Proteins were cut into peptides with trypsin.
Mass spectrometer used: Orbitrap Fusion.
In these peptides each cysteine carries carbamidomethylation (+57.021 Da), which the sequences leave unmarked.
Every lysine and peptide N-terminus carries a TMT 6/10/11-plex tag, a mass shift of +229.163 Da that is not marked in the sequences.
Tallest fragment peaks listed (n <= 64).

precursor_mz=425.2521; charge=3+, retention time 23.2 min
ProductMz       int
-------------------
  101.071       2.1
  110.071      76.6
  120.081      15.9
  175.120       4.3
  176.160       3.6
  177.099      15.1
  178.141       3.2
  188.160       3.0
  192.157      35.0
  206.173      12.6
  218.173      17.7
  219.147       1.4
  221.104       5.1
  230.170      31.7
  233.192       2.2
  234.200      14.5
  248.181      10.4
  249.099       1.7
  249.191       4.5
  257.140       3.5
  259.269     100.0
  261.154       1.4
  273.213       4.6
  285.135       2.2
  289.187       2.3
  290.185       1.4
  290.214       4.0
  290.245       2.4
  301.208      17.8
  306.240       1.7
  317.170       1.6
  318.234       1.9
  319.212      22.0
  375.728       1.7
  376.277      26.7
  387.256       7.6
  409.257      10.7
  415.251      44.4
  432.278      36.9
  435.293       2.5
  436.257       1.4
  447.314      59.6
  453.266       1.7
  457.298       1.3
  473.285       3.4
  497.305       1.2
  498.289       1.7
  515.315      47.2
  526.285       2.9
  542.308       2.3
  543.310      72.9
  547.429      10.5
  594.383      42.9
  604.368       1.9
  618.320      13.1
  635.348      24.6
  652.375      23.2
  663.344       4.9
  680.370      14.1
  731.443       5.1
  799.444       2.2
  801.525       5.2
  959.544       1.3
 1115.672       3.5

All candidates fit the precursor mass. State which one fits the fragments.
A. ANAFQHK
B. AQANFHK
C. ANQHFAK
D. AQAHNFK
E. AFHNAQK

Final answer: C, ANQHFAK.

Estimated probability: 0.99
Assigned peaks: 376.277 [y1] | 447.314 [y2] | 594.383 [y3] | 731.443 [y4] | 301.208 [b1] | 415.251 [b2] | 543.310 [b3] | 680.370 [b4] | 526.285 [b3-NH3] | 663.344 [b4-NH3] | 273.213 [a1] | 387.256 [a2] | 515.315 [a3] | 652.375 [a4] | 257.140 [int. HF-CO] | 285.135 [int. HF] | 101.071 [Q immonium] | 110.071 [H immonium] | 120.081 [F immonium] | 230.170 [cleaved tag]